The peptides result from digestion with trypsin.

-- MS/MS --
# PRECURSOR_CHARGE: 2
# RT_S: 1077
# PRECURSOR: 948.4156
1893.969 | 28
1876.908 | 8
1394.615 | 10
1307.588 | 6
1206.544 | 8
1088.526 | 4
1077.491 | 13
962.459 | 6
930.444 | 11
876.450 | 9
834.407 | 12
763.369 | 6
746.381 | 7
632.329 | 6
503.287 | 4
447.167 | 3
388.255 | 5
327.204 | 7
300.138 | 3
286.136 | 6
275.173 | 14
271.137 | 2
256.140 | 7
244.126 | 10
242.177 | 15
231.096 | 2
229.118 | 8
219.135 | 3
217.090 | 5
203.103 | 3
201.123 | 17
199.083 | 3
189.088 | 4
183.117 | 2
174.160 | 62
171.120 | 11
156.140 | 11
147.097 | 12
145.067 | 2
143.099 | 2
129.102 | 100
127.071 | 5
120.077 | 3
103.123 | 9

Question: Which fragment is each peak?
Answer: y2 +KQ at 275.173, y3 +I at 388.255, y4 +D at 503.287, y5 +E at 632.329, y6 +M at 763.369, y7 +A at 834.407, y8 +Q at 962.459, y9 +D at 1077.491, y10 +E at 1206.544, y11 +T at 1307.588, y12 +S at 1394.615, b2 +DI at 229.118, b3 +G at 286.136, a2 at 201.123

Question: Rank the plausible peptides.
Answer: DIGSESTEDQAMEDIKQ
Conf.: very high

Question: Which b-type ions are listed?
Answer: b2 and b3.

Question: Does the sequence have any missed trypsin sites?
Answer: 1, located after K16.